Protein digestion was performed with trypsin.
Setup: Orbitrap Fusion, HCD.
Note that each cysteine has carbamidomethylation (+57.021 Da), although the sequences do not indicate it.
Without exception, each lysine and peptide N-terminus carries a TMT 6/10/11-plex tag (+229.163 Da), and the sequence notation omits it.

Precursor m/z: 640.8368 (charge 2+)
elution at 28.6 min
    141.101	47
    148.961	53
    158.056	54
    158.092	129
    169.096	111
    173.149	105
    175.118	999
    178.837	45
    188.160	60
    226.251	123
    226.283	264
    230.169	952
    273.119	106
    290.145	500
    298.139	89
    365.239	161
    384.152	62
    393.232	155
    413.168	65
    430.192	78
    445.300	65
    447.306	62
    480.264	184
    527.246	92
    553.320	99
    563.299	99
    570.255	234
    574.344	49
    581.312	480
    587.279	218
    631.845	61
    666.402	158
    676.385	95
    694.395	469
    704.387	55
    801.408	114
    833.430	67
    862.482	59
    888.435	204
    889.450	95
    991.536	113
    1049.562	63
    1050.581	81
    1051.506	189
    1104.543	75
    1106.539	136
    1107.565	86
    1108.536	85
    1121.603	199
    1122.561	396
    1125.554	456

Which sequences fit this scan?
YSTLPAEDR
ID confidence: 99%
Other contenders: none

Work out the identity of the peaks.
{"175.118": "y1", "230.169": "cleaved tag", "290.145": "y2", "581.312": "b3", "694.395": "b4", "570.255": "y5-NH3", "587.279": "y5", "888.435": "y8", "480.264": "b2", "365.239": "a1", "666.402": "a4", "393.232": "b1", "158.092": "y1-NH3", "801.408": "y7", "991.536": "b7", "169.096": "int PA", "273.119": "y2-NH3", "553.320": "a3", "563.299": "b3-H2O", "676.385": "b4-H2O", "298.139": "int PAE", "413.168": "int PAED", "862.482": "b6", "141.101": "int PA-CO"}

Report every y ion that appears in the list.
y1, y2, y5, y7 and y8.

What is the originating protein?
Anoctamin-1 (ANO1, Q5XXA6), residues 7 to 15.